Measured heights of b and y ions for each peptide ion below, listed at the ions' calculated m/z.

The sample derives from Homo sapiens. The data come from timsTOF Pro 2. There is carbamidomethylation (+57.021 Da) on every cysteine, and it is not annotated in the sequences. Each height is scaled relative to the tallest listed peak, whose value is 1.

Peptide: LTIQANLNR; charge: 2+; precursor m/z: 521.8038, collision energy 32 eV
215.14 | 0.132 b2+
289.16 | 0.097 y2+
402.25 | 0.148 y3+
456.28 | 0.099 b4+
516.29 | 0.071 y4+
587.33 | 0.325 y5+
715.38 | 1.000 y6+
828.47 | 0.334 y7+
929.52 | 0.096 y8+

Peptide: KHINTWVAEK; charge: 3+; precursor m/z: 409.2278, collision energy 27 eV
266.16 | 0.778 b2+
276.16 | 0.685 y2+
347.19 | 0.370 y3+
379.25 | 0.889 b3+
446.26 | 1.000 y4+
493.29 | 0.417 b4+
594.34 | 0.787 b5+
632.34 | 0.629 y5+
733.39 | 0.769 y6+
780.42 | 0.833 b6+
879.48 | 0.454 b7+

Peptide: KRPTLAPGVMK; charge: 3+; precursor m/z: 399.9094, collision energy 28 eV
434.24 | 1.000 y4+
531.30 | 0.580 y5+
596.39 | 0.932 b5+
602.33 | 0.989 y6+
821.50 | 0.398 b8+

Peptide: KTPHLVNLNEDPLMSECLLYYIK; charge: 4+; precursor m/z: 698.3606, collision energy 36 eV
423.26 | 0.521 y3+
452.27 | 1.000 b8++
464.26 | 0.579 b4+
486.76 | 0.786 y7++
509.30 | 0.628 b9++
551.29 | 0.064 y8++
586.32 | 0.329 y4+
631.33 | 0.907 b11++
676.41 | 0.357 b6+
679.86 | 0.471 b12++
699.41 | 0.664 y5+
736.40 | 0.807 b13++
765.39 | 0.500 y12++
790.46 | 0.486 b7+
801.92 | 0.521 b14++
812.49 | 0.736 y6+
903.54 | 0.386 b8+
944.45 | 0.636 y15++
972.52 | 0.314 y7+
1000.99 | 0.364 y16++
1046.51 | 0.643 b18++
1101.56 | 0.357 y8+
1103.06 | 0.379 b19++
1188.60 | 0.264 y9+
1261.65 | 0.436 b11+
1319.64 | 0.293 y10+

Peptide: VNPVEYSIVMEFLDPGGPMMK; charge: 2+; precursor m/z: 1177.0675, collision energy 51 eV
311.17 | 0.736 b3+
410.24 | 0.752 b4+
506.25 | 0.698 y4+
539.28 | 0.388 b5+
620.29 | 0.411 y6+
702.35 | 0.604 b6+
717.34 | 1.000 y7+
789.38 | 0.814 b7+
832.37 | 0.830 y8+
902.46 | 0.085 b8+
945.45 | 0.814 y9+
1001.53 | 0.984 b9+
1092.52 | 0.558 y10+
1132.57 | 0.644 b10+
1221.56 | 0.566 y11+
1261.61 | 0.426 b11+
1352.60 | 0.488 y12+
1408.68 | 0.364 b12+
1451.67 | 0.186 y13+

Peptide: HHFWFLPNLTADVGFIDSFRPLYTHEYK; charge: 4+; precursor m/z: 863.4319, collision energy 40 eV
275.13 | 0.613 b2+
310.18 | 0.565 y2+
422.19 | 0.512 b3+
434.72 | 0.690 b6++
540.26 | 0.500 b8++
596.81 | 0.833 b9++
608.27 | 0.613 b4+
647.33 | 0.476 b10++
677.33 | 0.363 y5+
740.36 | 0.536 b12++
755.34 | 0.405 b5+
778.38 | 0.631 y12++
818.41 | 0.571 b14++
834.92 | 0.565 y13++
868.43 | 0.726 b6+
891.94 | 0.405 b15++
908.46 | 0.565 y14++
936.97 | 0.899 y15++
965.48 | 0.274 b7+
986.50 | 0.428 y16++
1044.02 | 0.571 y17++
1050.53 | 0.589 y8+
1079.52 | 0.869 b8+
1079.53 | 0.613 y18++
1130.06 | 1.000 y19++
1186.60 | 0.393 y20++
1192.61 | 0.357 b9+
1292.15 | 0.482 y22++
1293.65 | 0.542 b10+

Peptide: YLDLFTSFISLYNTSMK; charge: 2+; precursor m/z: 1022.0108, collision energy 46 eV
277.15 | 0.944 b2+
365.19 | 0.570 y3+
392.18 | 0.549 b3+
466.23 | 0.556 y4+
505.27 | 0.394 b4+
580.28 | 0.423 y5+
652.33 | 0.824 b5+
743.34 | 1.000 y6+
753.38 | 0.789 b6+
840.41 | 0.479 b7+
856.42 | 0.641 y7+
943.46 | 0.479 y8+
987.48 | 0.641 b8+
1056.54 | 0.761 y9+
1100.57 | 0.521 b9+
1203.61 | 0.373 y10+
1290.64 | 0.472 y11+
1300.68 | 0.296 b11+
1391.69 | 0.324 y12+
1463.75 | 0.148 b12+
1538.76 | 0.500 y13+

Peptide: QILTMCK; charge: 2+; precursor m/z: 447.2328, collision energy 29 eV
242.15 | 0.061 b2+
438.18 | 0.058 y3+
539.23 | 0.052 y4+
652.32 | 1.000 y5+
747.35 | 0.013 b6+
765.40 | 0.043 y6+

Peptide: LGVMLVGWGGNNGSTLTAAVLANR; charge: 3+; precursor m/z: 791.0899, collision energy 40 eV
270.18 | 0.098 b3+
360.20 | 0.495 y3+
401.22 | 0.402 b4+
473.28 | 0.364 y4+
514.31 | 0.565 b5+
515.31 | 0.685 y10++
572.35 | 0.690 y5+
613.37 | 0.114 b6+
643.39 | 0.717 y6+
670.40 | 0.478 b7+
714.43 | 1.000 y7+
758.40 | 0.462 y16++
815.47 | 0.799 y8+
851.44 | 0.255 y17++
856.47 | 0.130 b8+
879.95 | 0.522 y18++
913.50 | 0.652 b9+
928.56 | 0.326 y9+
929.48 | 0.598 y19++
970.52 | 0.370 b10+
1029.61 | 0.505 y10+
1051.54 | 0.484 y21++
1116.64 | 0.168 y11+
1129.59 | 0.321 y23++
1173.66 | 0.337 y12+
1287.70 | 0.239 y13+
1443.70 | 0.359 b15+

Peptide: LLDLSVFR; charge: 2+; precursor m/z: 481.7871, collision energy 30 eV
227.18 | 0.018 b2+
322.19 | 0.028 y2+
342.20 | 0.018 b3+
421.26 | 0.023 y3+
455.29 | 0.016 b4+
508.29 | 0.121 y4+
542.32 | 0.012 b5+
621.37 | 0.263 y5+
736.40 | 1.000 y6+
849.48 | 0.204 y7+

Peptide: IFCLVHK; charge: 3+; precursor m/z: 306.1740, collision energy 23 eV
284.17 | 0.826 y2+
383.24 | 0.313 y3+
421.19 | 0.452 b3+
496.32 | 1.000 y4+
656.35 | 0.722 y5+

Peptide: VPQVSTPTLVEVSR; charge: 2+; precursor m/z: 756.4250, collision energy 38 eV
262.15 | 0.123 y2+
325.19 | 0.556 b3+
361.22 | 0.088 y3+
424.26 | 0.695 b4+
490.26 | 0.240 y4+
511.29 | 0.313 b5+
589.33 | 0.162 y5+
612.34 | 0.244 b6+
702.41 | 0.104 y6+
709.39 | 0.072 b7+
803.46 | 0.117 y7+
810.44 | 0.068 b8+
900.51 | 0.185 y8+
923.52 | 0.100 b9+
1001.56 | 0.502 y9+
1022.59 | 0.070 b10+
1088.59 | 1.000 y10+
1151.63 | 0.032 b11+
1187.66 | 0.380 y11+
1315.72 | 0.139 y12+
1412.77 | 0.038 y13+

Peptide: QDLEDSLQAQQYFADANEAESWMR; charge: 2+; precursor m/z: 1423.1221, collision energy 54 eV
579.27 | 1.000 y4+
601.25 | 0.538 b5+
801.36 | 0.336 b7+
908.39 | 0.370 y7+
929.42 | 0.412 b8+
1093.47 | 0.462 y9+
1128.52 | 0.639 b10+
1279.54 | 0.462 y11+
1637.74 | 0.538 b14+

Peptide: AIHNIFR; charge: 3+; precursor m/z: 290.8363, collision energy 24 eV
322.19 | 1.000 y2+
343.69 | 0.774 y5++
435.27 | 0.600 y3+
436.23 | 0.529 b4+
549.31 | 0.748 y4+
686.37 | 0.923 y5+